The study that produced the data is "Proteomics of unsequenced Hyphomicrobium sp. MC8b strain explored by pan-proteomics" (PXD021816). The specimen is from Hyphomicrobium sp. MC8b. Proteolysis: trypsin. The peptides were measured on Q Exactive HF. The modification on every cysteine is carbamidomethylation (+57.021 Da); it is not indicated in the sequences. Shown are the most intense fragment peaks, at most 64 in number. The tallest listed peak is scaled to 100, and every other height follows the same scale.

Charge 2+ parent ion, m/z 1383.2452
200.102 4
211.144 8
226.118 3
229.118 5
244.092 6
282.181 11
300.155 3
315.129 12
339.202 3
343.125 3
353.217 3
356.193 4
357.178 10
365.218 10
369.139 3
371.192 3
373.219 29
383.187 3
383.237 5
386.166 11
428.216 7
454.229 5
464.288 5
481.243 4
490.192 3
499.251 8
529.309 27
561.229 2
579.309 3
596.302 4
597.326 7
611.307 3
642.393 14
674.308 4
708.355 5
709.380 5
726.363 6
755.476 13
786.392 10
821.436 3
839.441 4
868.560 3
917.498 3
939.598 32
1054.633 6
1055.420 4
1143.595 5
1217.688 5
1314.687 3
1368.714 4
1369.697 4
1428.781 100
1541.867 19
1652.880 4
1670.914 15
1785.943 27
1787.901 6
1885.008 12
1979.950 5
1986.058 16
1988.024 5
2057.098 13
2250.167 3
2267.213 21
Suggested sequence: LDQAAPIATVDELPNYDAIIIGVPTR (prob. 99%)
Modified residues: none
Error: +4.0 ppm
Cleavages seen: 20 of 25
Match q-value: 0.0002
Precursor neutral mass: 2764.476 Da
Peak labels:
* 1428.781 = y(13)
* 939.598 = y(9)
* 373.219 = y(3)
* 529.309 = y(5)
* 1785.943 = y(16)
* 2267.213 = y(21)
* 1541.867 = y(14)
* 1986.058 = y(18)
* 1670.914 = y(15)
* 642.393 = y(6)
* 2057.098 = y(19)
* 755.476 = y(7)
* 1885.008 = y(17)
* 315.129 = internal-DQA
* 386.166 = internal-DQAA
* 282.181 = internal-API
* 357.178 = b(3)
* 499.251 = b(5)
* 211.144 = internal-PI
* 428.216 = b(4)
* 597.326 = internal-PIATVD
* 1054.633 = y(10)
* 244.092 = internal-DQ
* 454.229 = internal-ELPN
* 1217.688 = y(11)
* 229.118 = b(2)
* 200.102 = internal-QA
* 356.193 = y(3)-NH3
* 481.243 = b(5)-H2O
* 596.302 = b(6)
* 490.192 = internal-PNYD
* 300.155 = internal-DAI
* 353.217 = internal-AAPI
* 868.560 = y(8)
* 561.229 = internal-PNYDA